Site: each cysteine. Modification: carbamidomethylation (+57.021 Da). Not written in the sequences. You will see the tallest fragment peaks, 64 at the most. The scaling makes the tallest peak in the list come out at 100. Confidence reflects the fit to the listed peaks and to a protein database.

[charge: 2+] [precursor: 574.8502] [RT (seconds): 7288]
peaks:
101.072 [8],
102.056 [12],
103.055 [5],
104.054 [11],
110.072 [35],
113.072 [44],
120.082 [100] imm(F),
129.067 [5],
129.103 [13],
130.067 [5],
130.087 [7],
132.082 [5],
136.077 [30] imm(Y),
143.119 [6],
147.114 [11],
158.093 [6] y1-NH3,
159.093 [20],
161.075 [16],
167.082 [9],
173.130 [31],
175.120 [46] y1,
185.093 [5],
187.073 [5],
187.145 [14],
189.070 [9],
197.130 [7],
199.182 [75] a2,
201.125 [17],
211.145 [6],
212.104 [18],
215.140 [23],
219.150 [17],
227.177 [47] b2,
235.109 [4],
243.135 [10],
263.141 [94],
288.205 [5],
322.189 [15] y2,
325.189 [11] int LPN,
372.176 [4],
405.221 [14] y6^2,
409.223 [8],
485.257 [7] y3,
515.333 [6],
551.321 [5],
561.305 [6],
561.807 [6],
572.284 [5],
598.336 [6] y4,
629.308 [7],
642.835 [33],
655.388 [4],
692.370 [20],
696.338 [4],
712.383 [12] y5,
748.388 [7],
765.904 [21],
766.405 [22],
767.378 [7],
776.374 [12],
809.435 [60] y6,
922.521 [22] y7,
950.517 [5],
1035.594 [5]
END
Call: IILPNIYFR, probability 99%
Modifications: none
Error: +9.1 ppm
Explained intensity: 40%
Cleavages seen: 7 of 8
Species: Candida albicans
Measured neutral mass: 1147.686 Da

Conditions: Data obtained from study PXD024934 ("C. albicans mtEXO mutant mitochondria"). In terms of species, the sample is from Candida albicans. Sample conditions: material: isolated mitochondria; extract: FASP trypsin digest. The digesting enzyme was trypsin. Setup: LTQ Orbitrap Elite, HCD.